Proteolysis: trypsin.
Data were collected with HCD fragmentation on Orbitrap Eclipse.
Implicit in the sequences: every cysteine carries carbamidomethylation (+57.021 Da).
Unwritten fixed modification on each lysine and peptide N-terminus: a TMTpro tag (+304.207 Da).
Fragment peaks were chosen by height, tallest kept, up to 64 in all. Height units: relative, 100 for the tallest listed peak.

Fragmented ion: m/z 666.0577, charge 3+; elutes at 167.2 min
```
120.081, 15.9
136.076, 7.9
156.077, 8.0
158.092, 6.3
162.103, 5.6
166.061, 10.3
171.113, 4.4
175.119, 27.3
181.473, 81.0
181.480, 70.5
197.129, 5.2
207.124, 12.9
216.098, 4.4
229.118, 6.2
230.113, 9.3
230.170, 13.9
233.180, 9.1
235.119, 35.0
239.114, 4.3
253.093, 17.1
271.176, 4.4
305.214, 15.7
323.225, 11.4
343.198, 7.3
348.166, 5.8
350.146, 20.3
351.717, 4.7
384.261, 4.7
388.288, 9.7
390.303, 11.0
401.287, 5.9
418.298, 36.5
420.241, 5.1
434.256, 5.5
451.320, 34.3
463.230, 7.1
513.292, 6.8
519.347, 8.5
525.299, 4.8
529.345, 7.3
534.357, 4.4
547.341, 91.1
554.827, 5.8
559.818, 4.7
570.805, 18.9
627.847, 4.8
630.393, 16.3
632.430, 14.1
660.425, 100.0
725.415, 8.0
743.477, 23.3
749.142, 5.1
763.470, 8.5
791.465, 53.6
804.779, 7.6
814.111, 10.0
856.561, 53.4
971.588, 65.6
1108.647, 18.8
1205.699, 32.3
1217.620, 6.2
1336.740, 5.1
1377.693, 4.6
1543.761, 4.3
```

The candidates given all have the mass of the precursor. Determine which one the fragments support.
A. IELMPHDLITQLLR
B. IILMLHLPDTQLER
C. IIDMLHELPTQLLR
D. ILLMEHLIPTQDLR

A: IELMPHDLITQLLR. Matched b and y ions: 18 for A, 2 for B, 5 for C and 2 for D.

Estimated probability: 0.99
Interpreted peaks: y1-NH3 = 158.092, y1 = 175.119, int PH-CO = 207.124, int DL = 229.118, int TQ = 230.113, int PH = 235.119, int HD = 253.093, y2-NH3 = 271.176, whole tag = 305.214, int ITQ = 343.198, int PHD = 350.146, y3-NH3 = 384.261, a1 = 390.303, y3 = 401.287, b1 = 418.298, int PHDL = 463.230, b6^2 = 513.292, a2 = 519.347, y4 = 529.345, b2 = 547.341, y9^2 = 554.827, b7^2 = 570.805, y5 = 630.393, a3 = 632.430, b3 = 660.425, y12^2 = 725.415, y6 = 743.477, a4 = 763.470, b4 = 791.465, y7 = 856.561, y8 = 971.588, y9 = 1108.647, y10 = 1205.699, y11 = 1336.740